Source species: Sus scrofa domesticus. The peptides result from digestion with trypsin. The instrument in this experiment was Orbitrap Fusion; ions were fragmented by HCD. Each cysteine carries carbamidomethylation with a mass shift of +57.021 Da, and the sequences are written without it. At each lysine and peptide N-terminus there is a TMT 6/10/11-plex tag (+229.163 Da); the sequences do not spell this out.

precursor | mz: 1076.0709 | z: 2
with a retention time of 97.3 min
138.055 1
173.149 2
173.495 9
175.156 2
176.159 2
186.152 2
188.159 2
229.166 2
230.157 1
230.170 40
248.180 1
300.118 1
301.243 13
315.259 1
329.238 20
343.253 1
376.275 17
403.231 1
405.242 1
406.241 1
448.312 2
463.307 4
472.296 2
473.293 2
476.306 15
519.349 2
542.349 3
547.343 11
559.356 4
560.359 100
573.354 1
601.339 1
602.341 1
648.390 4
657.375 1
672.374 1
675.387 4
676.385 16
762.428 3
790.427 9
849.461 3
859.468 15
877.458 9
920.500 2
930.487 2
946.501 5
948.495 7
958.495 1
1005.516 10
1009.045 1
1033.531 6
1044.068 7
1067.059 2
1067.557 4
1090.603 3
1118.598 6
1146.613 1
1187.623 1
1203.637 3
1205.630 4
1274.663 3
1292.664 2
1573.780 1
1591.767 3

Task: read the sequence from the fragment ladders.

For precursor m/z 1076.0709 and charge 2+: neutral mass 2150.127 Da.

y ions in order from the C-terminus, measured from water plus a proton (19.018):
y1 376.275: +357.257 = K(+229.16)
y2 463.307: +87.032 = S
y3 560.359: +97.052 = P
y4 675.387: +115.028 = D
y6 859.468: +184.081 = tentatively P + S, order unknown
y7 946.501: +87.033 = S
y8 1033.531: +87.030 = S
y9 1146.613: +113.082 = L/I
y10 1203.637: +57.024 = G
y11 1274.663: +71.026 = A
Remainder from the last y ion to MH+: 876.47 = an unread stretch

The b ladder begins at 1.007 (a proton) and is read from the N-terminus:
b1 329.238: +328.231 = V with the terminal +229.16
b2 476.306: +147.068 = F
b3 547.343: +71.037 = A
b4 676.385: +129.042 = E
b5 790.427: +114.042 = N
b6 877.458: +87.031 = S
b7 948.495: +71.037 = A
b8 1005.516: +57.021 = G
b9 1118.598: +113.082 = L/I
b10 1205.630: +87.032 = S
b11 1292.664: +87.034 = S
b 1591.767: +299.103 = an unread stretch
Going from the last b ion to the whole peptide (MH+ minus water): 541.36 = an unread stretch

These singly charged ions give only part of the sequence: VFAENSAGLSS<184.081>DPSK. Leu and Ile weigh the same, so both are written L.

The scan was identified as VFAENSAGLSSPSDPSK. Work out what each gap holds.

184.081: PS, 184.085 by calculation
Peptide mass: 2150.126 Da (calculated).

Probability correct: 0.99
Labelled peaks: 230.170 = intact tag, 300.118 = int. PSD, 301.243 = a1, 329.238 = b1, 376.275 = y1, 448.312 = a2, 463.307 = y2, 476.306 = b2, 519.349 = a3, 542.349 = y3-H2O, 547.343 = b3, 560.359 = y3, 648.390 = a4, 657.375 = y4-H2O, 675.387 = y4, 676.385 = b4, 762.428 = a5, 790.427 = b5, 849.461 = a6, 859.468 = y6, 877.458 = b6, 920.500 = a7, 930.487 = b7-H2O, 946.501 = y7, 948.495 = b7, 1005.516 = b8, 1033.531 = y8, 1067.059 = prec-H2O(2+), 1067.557 = prec-NH3(2+), 1090.603 = a9, 1118.598 = b9, 1146.613 = y9, 1187.623 = b10-H2O, 1203.637 = y10, 1205.630 = b10, 1274.663 = y11, 1292.664 = b11, 1591.767 = b14